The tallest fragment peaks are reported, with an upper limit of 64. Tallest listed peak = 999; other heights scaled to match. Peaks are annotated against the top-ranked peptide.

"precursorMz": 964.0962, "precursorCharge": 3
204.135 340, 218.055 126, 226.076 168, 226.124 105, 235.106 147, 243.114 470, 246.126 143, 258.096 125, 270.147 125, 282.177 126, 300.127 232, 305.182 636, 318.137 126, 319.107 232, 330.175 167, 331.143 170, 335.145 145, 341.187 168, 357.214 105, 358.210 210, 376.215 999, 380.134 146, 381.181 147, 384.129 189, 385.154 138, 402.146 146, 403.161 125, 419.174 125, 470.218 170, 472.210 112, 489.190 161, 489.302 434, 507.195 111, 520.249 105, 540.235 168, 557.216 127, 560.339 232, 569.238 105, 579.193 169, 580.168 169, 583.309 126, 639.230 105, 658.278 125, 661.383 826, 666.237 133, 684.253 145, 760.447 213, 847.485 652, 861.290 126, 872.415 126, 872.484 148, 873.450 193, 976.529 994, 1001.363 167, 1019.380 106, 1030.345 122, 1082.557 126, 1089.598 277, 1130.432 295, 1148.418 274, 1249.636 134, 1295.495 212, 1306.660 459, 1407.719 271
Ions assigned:
y2 +GK: 204.135
y3 +T: 305.182
y4 +A: 376.215
y5 +I: 489.302
y6 +A: 560.339
y7 +T: 661.383
y8 +V: 760.447
y9 +S: 847.485
y10 +E: 976.529
y11 +L: 1089.598
y12 +C(cam): 1249.636
y13 +G: 1306.660
y14 +T: 1407.719
b3 +NQG: 300.127
b5 +PC(cam): 557.216
b8 +GSC(cam): 861.290
b10 +WT: 1148.418
b11 +F: 1295.495
y4-H2O: 358.210
b7-NH3: 684.253
b9-NH3: 1030.345
b10-H2O: 1130.432
internal FS: 235.106
internal TGC(cam): 319.107
internal GC(cam)L: 331.143
internal TAIA: 357.214
internal C(cam)LE-H2O: 385.154
internal PC(cam)GS: 402.146
internal C(cam)LE: 403.161
Best hit: NQGPC(cam)GSC(cam)WTFSTTGC(cam)LESVTAIATGK, near certain, 99%
PTMs: carbamidomethylation on C5, carbamidomethylation on C8 and carbamidomethylation on C16 | Elemental formula: C120H188N34O43S3 | Explained intensity: 64% | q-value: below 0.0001 | Protein's organism: Oncorhynchus mykiss | Measured neutral mass: 2889.267 Da | Residues whose order the peaks leave open: N1-G3, P4-C5, G6-C8, W9-T10, S12-T13, G26-K27

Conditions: Sample: Oncorhynchus mykiss. Sample details: material: posterior intestinal mucosa; treatment: Yersinia ruckeri biotype 1 (CSF007-82) bath exposure; time: 3 days post exposure; extract: FASP tryptic digest. The peptides come from proteins digested with trypsin. These spectra were measured on TripleTOF 5600.